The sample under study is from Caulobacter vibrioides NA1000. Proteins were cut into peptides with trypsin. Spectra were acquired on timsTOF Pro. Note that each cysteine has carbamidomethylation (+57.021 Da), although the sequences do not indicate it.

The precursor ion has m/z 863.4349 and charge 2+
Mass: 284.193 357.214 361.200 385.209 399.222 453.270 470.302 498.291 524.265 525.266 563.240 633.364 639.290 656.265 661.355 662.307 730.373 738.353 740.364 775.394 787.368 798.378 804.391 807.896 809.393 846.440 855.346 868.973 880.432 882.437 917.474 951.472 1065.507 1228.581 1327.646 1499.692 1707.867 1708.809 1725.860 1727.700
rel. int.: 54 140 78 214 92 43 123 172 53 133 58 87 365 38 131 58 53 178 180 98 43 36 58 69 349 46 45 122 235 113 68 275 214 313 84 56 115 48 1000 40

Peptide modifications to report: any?
No, none to report.

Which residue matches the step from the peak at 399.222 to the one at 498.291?
Subtraction gives 99.069, which matches the residue mass of valine (V) (99.068).

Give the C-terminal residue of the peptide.
Arginine, written R.

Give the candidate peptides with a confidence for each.
LIGDVYNAAAVDYWR
How sure: 99%

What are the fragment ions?
m/z 284.19: b3
m/z 361.20: y2
m/z 385.21: int(IGDV)
m/z 399.22: b4
m/z 498.29: b5
m/z 524.27: y3
m/z 633.36: a6
m/z 639.29: y4
m/z 661.36: b6
m/z 738.35: y5
m/z 775.39: b7
m/z 798.38: y14-NH3^2
m/z 809.39: y6
m/z 846.44: b8
m/z 880.43: y7
m/z 917.47: b9
m/z 951.47: y8
m/z 1065.51: y9
m/z 1228.58: y10
m/z 1327.65: y11
m/z 1499.69: y13
m/z 1725.86: precursor